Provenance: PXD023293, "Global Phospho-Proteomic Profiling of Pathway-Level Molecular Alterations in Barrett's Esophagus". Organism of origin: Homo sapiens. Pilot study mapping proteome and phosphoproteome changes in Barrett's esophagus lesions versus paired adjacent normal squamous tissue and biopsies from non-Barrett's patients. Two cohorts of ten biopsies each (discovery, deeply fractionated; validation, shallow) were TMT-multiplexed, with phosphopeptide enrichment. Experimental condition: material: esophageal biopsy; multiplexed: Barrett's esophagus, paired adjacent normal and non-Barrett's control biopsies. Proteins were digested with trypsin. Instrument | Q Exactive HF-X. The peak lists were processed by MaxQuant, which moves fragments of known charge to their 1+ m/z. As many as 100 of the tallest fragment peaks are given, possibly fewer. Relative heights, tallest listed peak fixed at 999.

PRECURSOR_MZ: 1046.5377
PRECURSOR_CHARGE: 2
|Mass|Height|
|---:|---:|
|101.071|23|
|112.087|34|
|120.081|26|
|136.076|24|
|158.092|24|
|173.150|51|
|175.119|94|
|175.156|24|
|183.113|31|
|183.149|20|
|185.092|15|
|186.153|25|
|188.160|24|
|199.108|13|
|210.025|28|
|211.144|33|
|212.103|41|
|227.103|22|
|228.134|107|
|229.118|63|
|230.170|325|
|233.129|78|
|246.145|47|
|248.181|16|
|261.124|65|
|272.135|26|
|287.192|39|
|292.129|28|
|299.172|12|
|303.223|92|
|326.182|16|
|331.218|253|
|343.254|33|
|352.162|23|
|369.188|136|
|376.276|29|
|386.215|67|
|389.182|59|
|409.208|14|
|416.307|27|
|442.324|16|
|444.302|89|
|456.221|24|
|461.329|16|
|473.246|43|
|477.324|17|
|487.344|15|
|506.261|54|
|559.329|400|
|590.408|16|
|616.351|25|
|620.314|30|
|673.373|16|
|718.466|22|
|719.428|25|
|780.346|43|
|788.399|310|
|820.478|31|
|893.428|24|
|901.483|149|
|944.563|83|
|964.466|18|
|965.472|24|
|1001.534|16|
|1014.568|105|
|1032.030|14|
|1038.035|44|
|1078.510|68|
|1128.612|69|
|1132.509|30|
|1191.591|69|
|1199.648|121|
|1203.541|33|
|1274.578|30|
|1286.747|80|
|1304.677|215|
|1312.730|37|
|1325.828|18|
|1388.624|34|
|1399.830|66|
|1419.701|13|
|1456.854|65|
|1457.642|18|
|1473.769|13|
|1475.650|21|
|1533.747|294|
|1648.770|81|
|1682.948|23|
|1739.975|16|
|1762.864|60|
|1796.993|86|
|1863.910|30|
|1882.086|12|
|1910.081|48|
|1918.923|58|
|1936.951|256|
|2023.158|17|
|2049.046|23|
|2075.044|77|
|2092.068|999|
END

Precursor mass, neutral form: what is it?
2091.061 Da, which is the difference m/z − 1.00728 multiplied by 2.

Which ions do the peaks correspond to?
2092.068 precursor, 559.329 b3, 230.170 whole tag, 788.399 b6, 1533.747 y14, 331.218 b1, 1304.677 y11, 901.483 b7, 369.188 y3-NH3, 1199.648 b10, 228.134 int IN, 1014.568 b8, 175.119 y1, 303.223 a1, 444.302 b2, 1648.770 y15, 1191.591 y10, 1128.612 b9, 1078.510 y9, 386.215 y3, 229.118 int LD, 473.246 y4, 780.346 y6, 212.103 int PN, 1312.730 b11, 112.087 immonium R-NH3, 620.314 y5, 416.307 a2, 120.081 immonium F, 272.135 y2-NH3, 616.351 b4, 456.221 y4-NH3, 893.428 y7, 158.092 y1-NH3, 964.466 y8, 673.373 b5, 185.092 int SP, 1419.701 y12, 299.172 int INA

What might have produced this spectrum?
  [TMT6plex]-TLDGGDIINALC[Carbamidomethyl]FSPNR: secure, 99%

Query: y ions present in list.
y1, y3, y4, y5, y6, y7, y8, y9, y10, y11, y12, y14 and y15.